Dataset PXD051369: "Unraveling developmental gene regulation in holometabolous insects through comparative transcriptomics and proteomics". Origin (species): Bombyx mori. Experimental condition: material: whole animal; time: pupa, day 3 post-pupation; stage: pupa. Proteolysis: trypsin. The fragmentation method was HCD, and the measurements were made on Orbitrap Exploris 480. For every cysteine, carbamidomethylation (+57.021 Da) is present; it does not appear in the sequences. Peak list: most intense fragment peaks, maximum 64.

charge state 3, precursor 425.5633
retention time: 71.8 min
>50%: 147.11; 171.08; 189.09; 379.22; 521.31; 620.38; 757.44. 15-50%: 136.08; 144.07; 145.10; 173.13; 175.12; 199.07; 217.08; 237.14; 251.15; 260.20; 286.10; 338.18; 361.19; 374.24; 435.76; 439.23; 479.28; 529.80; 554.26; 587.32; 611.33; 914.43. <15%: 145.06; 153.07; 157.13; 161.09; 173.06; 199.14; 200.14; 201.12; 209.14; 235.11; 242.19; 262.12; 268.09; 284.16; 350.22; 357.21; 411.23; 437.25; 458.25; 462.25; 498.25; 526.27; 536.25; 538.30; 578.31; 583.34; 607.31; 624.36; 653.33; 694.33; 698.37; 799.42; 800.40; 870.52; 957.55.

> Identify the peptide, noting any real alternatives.
TDTSLHVFNLK (0.99)

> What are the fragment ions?
ion	m/z
y1	147.11
SL-28 internal	173.13
a2	189.09
b2-18	199.07
SL internal	201.12
HV-28 internal	209.14
b2	217.08
HV internal	237.14
y2-18	242.19
LH internal	251.15
y2	260.20
SLH internal	338.18
LHV internal	350.22
y3	374.24
y6^2+	379.22
y7^2+	435.76
SLHV internal	437.25
TSLH internal	439.23
y8^2+	479.28
HVFN internal	498.25
y4	521.31
y9^2+	529.80
y10-18^2+	578.31
y10^2+	587.32
y5	620.38
y6	757.44
y7	870.52
y8	957.55

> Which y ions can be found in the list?
y1, y2, y3, y4, y5, y6, y7, y8, y9 and y10.

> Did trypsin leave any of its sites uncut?
Zero missed sites.

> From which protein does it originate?
Bleomycin hydrolase (A0A8R2M3A8), residues 67 to 77 (not unique: other genes encoding it, 1).